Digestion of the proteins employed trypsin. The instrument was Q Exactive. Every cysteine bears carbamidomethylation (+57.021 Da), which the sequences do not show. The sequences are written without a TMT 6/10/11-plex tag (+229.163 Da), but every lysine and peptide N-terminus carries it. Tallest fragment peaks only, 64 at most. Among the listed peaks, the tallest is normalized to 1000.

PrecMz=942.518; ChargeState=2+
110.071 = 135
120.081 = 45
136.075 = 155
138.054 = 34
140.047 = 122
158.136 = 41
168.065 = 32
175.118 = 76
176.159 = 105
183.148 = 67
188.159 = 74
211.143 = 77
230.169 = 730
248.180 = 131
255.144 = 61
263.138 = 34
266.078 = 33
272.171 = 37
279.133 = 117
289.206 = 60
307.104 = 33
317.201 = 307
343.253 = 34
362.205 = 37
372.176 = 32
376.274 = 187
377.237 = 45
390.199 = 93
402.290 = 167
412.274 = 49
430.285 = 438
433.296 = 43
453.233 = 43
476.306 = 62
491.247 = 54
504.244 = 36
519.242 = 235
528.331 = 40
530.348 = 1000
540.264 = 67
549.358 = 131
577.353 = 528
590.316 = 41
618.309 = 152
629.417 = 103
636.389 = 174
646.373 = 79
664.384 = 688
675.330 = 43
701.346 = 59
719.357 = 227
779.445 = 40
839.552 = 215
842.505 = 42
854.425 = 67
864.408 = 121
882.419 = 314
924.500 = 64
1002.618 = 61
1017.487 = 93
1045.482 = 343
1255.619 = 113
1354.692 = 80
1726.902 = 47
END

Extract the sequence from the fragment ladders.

The precursor is at m/z 942.518, its charge is 2+, and its neutral mass is 1883.021 Da.

Take water plus a proton (19.018) as the start and read the y series from the C-terminus:
y1 376.274: +357.256 = K(+229.16)
y2 433.296: +57.022 = G
y3 530.348: +97.052 = P
y4 629.417: +99.069 = V
y6 839.552: +210.135 = possibly L/I + P
y7 1002.618: +163.066 = Y
The whole peptide (MH+) lies 881.41 above the last y ion, matching residues not identified by this step

b series, read from the N-terminus, beginning at a proton (1.007):
b1 390.199: +389.192 = C(+57.02) with the terminal +229.16
b2 519.242: +129.043 = E
b3 618.309: +99.067 = V
b4 719.357: +101.048 = T
b5 882.419: +163.062 = Y
b6 1045.482: +163.063 = Y
b8 1255.619: +210.137 = possibly L/I + P
b9 1354.692: +99.073 = V
Delta (MH+ - H2O - last b): 511.33 = residues not identified by this step

Reading, N- to C-terminus: CEVTYY[210.137]VPGK (unresolved stretches are given as masses).

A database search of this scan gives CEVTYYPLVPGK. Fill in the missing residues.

210.137: PL, 210.137 by calculation
Peptide mass: 1883.027 Da (calculated).

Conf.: 0.99
What each peak is:
- y3, 530.35
- tag ion, 230.17
- b6, 1045.48
- b5, 882.42
- b2, 519.24
- b4, 719.36
- y6, 839.55
- y1, 376.27
- Y immonium, 136.08
- b3, 618.31
- b5-H2O, 864.41
- b8, 1255.62
- y4, 629.42
- a6, 1017.49
- b1, 390.20
- b9, 1354.69
- internal PL, 211.14
- internal PL-CO, 183.15
- a5, 854.43
- y7, 1002.62
- b4-H2O, 701.35
- a2, 491.25
- y2, 433.30
- a3, 590.32
- a1, 362.21